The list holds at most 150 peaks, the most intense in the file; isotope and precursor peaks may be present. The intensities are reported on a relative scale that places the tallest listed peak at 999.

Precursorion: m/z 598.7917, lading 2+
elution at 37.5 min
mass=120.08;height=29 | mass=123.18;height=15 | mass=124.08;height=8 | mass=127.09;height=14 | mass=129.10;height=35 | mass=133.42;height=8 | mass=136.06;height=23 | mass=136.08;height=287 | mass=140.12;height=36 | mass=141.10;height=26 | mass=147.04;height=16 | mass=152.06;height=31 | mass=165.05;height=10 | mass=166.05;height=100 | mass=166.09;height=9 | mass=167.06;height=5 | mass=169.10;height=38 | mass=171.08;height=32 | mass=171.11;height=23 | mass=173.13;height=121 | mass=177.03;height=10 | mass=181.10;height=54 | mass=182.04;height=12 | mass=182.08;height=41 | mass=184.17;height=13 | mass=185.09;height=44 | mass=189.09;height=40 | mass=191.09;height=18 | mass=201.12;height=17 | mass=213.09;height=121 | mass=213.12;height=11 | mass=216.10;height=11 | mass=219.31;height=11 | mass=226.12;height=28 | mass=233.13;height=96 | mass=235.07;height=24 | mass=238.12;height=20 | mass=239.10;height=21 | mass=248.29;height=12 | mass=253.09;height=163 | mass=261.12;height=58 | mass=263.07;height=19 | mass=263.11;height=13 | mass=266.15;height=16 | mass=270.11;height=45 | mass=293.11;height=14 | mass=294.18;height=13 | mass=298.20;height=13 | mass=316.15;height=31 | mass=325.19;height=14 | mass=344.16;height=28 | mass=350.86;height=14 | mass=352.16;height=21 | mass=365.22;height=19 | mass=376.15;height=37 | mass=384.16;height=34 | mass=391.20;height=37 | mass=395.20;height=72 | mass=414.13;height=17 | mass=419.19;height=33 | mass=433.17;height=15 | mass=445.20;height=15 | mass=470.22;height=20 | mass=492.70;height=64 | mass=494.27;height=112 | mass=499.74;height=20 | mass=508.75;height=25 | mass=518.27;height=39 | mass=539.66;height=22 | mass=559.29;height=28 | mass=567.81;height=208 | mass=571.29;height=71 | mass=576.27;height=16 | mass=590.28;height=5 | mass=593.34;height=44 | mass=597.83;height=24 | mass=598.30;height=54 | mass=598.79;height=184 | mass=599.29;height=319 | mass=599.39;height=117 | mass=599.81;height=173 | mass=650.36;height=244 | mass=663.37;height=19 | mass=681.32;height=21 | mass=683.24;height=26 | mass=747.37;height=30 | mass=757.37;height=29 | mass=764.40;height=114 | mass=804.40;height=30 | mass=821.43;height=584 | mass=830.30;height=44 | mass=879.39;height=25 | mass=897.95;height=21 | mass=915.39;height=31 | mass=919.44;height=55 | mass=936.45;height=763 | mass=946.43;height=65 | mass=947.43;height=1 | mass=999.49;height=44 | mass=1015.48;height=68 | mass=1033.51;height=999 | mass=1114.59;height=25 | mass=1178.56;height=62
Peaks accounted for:
mz,ion
136.08,imm(Y)
182.08,y1
185.09,PD-CO internal
213.09,PD internal
233.13,a2
239.10,y2
261.12,b2
270.11,PDG internal
376.15,b3
395.20,y3
433.17,b4
494.27,y4
499.74,b10-NH3(2+)
508.75,y10-NH3(2+)
590.28,prec-NH3(2+)
593.34,y5
598.79,prec(2+)
650.36,y6
747.37,y7-NH3
764.40,y7
804.40,y8-NH3
821.43,y8
919.44,y9-NH3
936.45,y9
1033.51,y10
Best hit: YPDGNGVVRGY (99%)
Mods: none; Elemental formula: C53H77N15O17; Calculated monoisotopic mass: 1195.5622 Da; Intensity explained: 57%; Protein: E3 ubiquitin-protein ligase TRIM37 (TRIM37, O94972); Organism: Homo sapiens; Residues whose order the peaks leave open: none

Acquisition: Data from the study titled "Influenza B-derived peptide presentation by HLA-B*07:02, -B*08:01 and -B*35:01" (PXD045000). Taxonomy: Homo sapiens. Sample conditions: strain: C1R.B*35:01; material: B-lymphoblastoid cells; genotype: transfected with HLA-B*35:01; treatment: uninfected; extract: HLA class I peptides immunopurified with W6/32 antibody; fraction: pool 2. Digestion protocol: none (no protease). The experiment used Q Exactive as its mass spectrometer.